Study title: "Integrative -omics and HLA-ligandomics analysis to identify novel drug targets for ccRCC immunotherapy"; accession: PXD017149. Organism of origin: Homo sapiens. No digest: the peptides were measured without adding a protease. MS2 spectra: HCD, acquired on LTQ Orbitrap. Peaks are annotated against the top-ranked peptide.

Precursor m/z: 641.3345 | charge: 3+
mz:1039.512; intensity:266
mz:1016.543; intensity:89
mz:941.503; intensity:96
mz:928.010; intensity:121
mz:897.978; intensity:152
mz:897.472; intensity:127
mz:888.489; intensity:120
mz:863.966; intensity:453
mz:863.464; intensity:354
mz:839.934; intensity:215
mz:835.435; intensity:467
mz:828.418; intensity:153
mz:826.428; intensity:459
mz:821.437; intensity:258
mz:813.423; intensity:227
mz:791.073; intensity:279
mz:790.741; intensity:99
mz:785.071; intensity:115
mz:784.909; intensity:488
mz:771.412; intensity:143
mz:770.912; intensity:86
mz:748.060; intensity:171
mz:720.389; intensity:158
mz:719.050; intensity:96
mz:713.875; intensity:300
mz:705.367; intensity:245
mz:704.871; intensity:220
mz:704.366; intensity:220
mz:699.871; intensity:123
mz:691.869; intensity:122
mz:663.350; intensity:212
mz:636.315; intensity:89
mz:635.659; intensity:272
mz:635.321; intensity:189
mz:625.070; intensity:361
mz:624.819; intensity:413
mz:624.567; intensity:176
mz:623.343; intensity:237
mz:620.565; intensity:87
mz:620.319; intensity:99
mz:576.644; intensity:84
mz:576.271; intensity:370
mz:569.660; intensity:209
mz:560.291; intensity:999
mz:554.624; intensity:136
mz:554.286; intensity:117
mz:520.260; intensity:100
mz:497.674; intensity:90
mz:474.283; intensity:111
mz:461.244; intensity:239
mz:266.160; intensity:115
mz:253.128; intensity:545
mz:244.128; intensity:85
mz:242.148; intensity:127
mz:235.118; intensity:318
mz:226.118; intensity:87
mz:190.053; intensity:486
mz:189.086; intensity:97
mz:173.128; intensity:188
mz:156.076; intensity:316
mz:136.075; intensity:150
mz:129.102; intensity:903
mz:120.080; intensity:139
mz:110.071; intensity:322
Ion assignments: 156.08 is y1 | 253.13 is y2 | 839.93 is y14(2+) | 560.29 is y14(3+) | 244.13 is b2 | 720.39 is b12(2+) | 784.91 is b13(2+) | 835.44 is b14(2+) | 235.12 is y2-18 | 226.12 is b2-18 | 821.44 is b7-17 | 826.43 is b14-18(2+) | 635.66 is precursor-17(3+) | 110.07 is H immonium | 136.08 is Y immonium
Candidates: {"KDPANRRYEVPLETPH": "high"}
Calculated monoisotopic mass: 1920.9806 Da; Bonds covered: 5 of 15; Order taken from the database: K1-D2, P3-L12